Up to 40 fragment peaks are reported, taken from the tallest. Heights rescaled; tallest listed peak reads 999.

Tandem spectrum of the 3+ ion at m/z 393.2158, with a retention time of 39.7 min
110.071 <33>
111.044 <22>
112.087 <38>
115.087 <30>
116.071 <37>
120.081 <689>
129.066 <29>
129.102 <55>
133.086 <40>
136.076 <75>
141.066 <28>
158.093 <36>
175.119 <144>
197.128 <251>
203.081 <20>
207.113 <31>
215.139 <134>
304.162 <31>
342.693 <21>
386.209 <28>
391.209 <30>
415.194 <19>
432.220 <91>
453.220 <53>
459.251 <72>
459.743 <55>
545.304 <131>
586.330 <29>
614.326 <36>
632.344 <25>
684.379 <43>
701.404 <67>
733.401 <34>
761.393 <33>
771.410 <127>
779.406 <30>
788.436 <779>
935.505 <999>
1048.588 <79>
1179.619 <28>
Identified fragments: 935.505 y7, 788.436 y6, 120.081 F immonium, 175.119 y1, 215.139 a2, 545.304 y4, 771.410 y6-NH3, 432.220 y3, 1048.588 y8, 459.251 y7-H2O²⁺, 701.404 y5, 459.743 y7-NH3²⁺, 684.379 y5-NH3, 112.087 R-NH3 immonium, 158.093 y1-NH3, 304.162 y2, 391.209 int(FSR), 386.209 y6-NH3²⁺, 342.693 y5-NH3²⁺, 415.194 y3-NH3
Suggested sequence: ELFSRIQER, very high
PTMs: none; Elemental formula: C51H84N16O16; Monoisotopic mass: 1176.6251 Da; Error: +0.4 ppm; Explained intensity: 80%; Bond coverage: 8 of 8; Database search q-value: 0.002; Organism: Homo sapiens; Residues the ladder does not order: none

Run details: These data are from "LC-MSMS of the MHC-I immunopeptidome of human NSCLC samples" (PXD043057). The sample material stems from Homo sapiens. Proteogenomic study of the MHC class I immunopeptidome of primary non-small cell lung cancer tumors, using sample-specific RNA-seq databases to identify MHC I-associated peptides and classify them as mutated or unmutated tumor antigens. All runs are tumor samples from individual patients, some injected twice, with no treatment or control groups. Conditions of this sample: material: lung tumor tissue; clinical group: non-small cell lung carcinoma; extract: MHC class I immunoprecipitation (W6/32), eluted peptides. Prep note: protease digestion skipped. Instrument used: orbitrap.